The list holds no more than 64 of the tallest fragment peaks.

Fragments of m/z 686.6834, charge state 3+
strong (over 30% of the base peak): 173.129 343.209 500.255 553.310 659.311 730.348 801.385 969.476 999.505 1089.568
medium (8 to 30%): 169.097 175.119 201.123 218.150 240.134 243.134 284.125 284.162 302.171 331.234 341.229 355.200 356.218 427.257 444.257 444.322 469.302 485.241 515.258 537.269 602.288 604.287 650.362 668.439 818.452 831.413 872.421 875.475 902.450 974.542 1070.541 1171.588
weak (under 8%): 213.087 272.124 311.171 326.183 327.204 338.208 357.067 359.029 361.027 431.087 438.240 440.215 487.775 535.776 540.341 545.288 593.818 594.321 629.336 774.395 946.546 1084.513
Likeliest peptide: IARPDPPAGVDPAAAGSGDPAR
Assignment confidence: very high
Elemental formula: C87H140N28O30
Monoisotopic mass: 2057.0290 Da
Matched intensity: 57%
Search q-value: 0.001
Observed mass: 2057.028 Da
Peptide ends: one end was not made by the enzyme
Order not shown by the fragments: I1-R3, P4-D5, P7-A8, G18-D19, P20-A21
Assignments:
m/z 169.10: internal PA
m/z 175.12: y1+
m/z 213.09: internal PD
m/z 240.13: internal PAA
m/z 272.12: internal GVD
m/z 284.13: internal DPA
m/z 311.17: internal PAAA
m/z 326.18: y3-NH3+
m/z 341.23: b3+
m/z 343.21: y3+
m/z 438.24: b9++
m/z 440.22: internal PAGVD
m/z 485.24: y11++
m/z 487.78: b10++
m/z 515.26: y5+
m/z 537.27: internal PPAGVD
m/z 545.29: b11++
m/z 553.31: b5+
m/z 593.82: b12++
m/z 594.32: b12++ M+1
m/z 602.29: y6+
m/z 629.34: b13++
m/z 650.36: b6+
m/z 659.31: y7+
m/z 730.35: y8+
m/z 801.39: y9+
m/z 818.45: b8+
m/z 872.42: y10+
m/z 875.48: b9+
m/z 946.55: a10+
m/z 969.48: y11+
m/z 974.54: b10+
m/z 1089.57: b11+

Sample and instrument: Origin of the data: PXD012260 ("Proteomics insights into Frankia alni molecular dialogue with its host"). Sample origin: Frankia alni ACN14a. Recorded for this sample: strain: ACN14a. Peptides were generated by digestion with trypsin. Run on Q Exactive.